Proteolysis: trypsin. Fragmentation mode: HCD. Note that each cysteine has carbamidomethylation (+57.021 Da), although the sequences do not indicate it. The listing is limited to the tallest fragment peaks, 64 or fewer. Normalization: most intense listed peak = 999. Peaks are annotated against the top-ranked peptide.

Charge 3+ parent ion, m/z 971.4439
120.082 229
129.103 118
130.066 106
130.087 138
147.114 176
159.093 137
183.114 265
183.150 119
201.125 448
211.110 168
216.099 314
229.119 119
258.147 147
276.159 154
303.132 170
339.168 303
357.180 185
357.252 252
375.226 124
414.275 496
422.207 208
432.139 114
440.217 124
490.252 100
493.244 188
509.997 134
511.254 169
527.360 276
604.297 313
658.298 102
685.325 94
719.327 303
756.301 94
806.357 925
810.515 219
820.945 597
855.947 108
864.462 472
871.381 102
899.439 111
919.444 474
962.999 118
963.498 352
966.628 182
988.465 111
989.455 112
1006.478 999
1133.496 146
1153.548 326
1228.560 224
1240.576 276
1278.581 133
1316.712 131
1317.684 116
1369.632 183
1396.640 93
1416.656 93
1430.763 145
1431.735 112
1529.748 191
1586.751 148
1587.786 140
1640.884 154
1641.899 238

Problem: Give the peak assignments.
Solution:
1006.478,y9
806.357,y7
919.444,y8
201.125,a2
1153.548,y10
604.297,y5
719.327,y6
339.168,b3-H2O
1240.576,y11
120.082,imm. F
1228.560,b11
357.180,b3
1369.632,y12
147.114,y1
511.254,b5-H2O
211.110,b2-H2O
276.159,y2
258.147,y2-H2O
130.087,y1-NH3
159.093,imm. W
1278.581,y22++
440.217,b4-H2O
375.226,y3
229.119,b2
129.103,y1-H2O
432.139,SDND internal
989.455,y9-NH3
899.439,b8-H2O
988.465,y9-H2O
130.066,y2-NH3++
871.381,b15-H2O++
658.298,b6-H2O
490.252,y4
685.325,y12++
1396.640,b12-H2O

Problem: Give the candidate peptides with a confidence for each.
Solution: EVQTAM[Oxidation]QISHSWEESFSLSDNDVEK
Match confidence: 0.99

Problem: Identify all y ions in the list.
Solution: y1, y2, y3, y4, y5, y6, y7, y8, y9, y10, y11, y12 and y22.

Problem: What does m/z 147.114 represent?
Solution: The peak at m/z 147.114 belongs to y1, i.e. the last residue (K), charge 1+.

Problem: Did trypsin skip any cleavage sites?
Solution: No missed cleavages.

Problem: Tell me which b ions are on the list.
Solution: b2, b3 and b11.